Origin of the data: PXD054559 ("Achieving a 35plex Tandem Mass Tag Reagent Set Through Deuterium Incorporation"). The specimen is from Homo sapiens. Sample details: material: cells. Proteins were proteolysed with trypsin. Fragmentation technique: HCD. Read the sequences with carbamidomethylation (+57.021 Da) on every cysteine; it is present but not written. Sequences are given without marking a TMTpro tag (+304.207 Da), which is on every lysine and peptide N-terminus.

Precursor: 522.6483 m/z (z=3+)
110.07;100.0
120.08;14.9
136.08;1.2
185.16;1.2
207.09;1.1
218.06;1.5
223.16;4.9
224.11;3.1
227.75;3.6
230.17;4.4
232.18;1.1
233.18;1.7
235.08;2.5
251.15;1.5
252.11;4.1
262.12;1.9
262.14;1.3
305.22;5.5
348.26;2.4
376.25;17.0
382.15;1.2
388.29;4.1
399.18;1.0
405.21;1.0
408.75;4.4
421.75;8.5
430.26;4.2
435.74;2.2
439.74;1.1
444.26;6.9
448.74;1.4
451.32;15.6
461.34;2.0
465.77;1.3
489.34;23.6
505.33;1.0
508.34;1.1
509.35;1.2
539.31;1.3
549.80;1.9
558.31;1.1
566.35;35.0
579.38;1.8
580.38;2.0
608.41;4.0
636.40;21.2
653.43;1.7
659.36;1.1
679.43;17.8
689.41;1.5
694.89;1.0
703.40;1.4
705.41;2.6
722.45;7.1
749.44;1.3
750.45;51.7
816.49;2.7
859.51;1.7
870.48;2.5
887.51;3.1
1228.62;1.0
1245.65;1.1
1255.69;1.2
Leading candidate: ALFNHIDK (99%)
Mods: only the fixed ones; Elemental formula: C60[13C]14H118N14[15N]4O18; Theoretical neutral mass: 1564.9223 Da; Intensity explained: 85%; Protein match: RNA polymerase II-associated protein 3 (RPAP3, Q9H6T3); Order not fixed by the main ion series: none
Matched peaks: H immonium 110.07, b4 750.45, y2 566.35, b2 489.34, b3 636.40, y3 679.43, b1 376.25, y1 451.32, F immonium 120.08, a4 722.45, b5^2 444.26, cleaved tag 305.22, internal HI-CO 223.16, y4^2 408.75, internal NH 252.11, a3 608.41, internal NH-CO 224.11, b5 887.51, y4 816.49, b5-NH3 870.48, a1 348.26, b5-NH3^2 435.74, a2 461.34, internal FN 262.12, b7-NH3^2 549.80, a5 859.51, internal HI 251.15, y6^2 539.31, y5^2 465.77, b7^2 558.31, internal FNH 399.18